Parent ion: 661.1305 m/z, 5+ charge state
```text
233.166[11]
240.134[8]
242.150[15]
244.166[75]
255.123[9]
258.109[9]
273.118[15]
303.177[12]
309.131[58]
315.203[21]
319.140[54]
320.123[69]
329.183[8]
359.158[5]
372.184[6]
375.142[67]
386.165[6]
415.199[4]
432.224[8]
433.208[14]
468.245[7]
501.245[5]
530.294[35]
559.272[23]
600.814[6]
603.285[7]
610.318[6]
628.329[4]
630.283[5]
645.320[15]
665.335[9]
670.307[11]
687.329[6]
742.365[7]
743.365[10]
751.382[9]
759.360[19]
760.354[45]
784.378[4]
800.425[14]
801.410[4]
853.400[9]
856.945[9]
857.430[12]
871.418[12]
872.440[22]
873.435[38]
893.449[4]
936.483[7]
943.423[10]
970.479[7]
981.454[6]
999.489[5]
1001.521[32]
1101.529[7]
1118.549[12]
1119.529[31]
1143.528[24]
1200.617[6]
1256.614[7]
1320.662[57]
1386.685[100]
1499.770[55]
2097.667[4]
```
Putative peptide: N(deam)GFIQSLKDDPSQSANVLGEAQKLN(deam)DSQAPK
Confidence in the match: 85%
Alternatives: NGFIQSLKDDPSQSAN(deam)VLGEAQKLN(deam)DSQAPK 5%
The site of the modification is ambiguous.
Formula: C140H225N39O53
Intensity explained: 54%
Bonds covered: 15 of 30
Order not shown by the fragments: N1-F3, Q5-D10, P11-A15, N16-V17, A21-Q22, S27-Q28, P30-K31
Labelled peaks (top candidate):
y13: 1386.685
y2: 244.166
b3: 320.123
y14: 1499.770
y7: 760.354
y8: 873.435
y5: 530.294
y9: 1001.521
b10: 1119.529
y3: 315.203
int SAN: 273.118
int IQ: 242.150
y6: 645.320
b4: 433.208
b7-H2O: 743.365
int GEA: 258.109
y12^2: 665.335
y16^2: 856.945
int IQS: 329.183
b10-H2O: 1101.529
y11^2: 600.814
int SANV: 372.184
y11: 1200.617
int GEAQ: 386.165
b6-H2O: 630.283
int KDD: 359.158
b4-H2O: 415.199

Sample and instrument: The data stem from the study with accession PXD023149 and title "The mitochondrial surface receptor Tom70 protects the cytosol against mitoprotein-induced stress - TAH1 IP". Sampled organism(s): Saccharomyces cerevisiae. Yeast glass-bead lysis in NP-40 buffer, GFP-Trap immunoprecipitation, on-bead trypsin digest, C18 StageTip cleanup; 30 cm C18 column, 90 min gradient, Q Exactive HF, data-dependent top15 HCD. Experimental condition: material: cell lysate; extract: GFP-Trap immunoprecipitate. Peptides were produced with trypsin as the protease. Data acquired on Q Exactive HF. Multiply charged fragments may be listed at their singly charged m/z, since the data were charge-deconvoluted.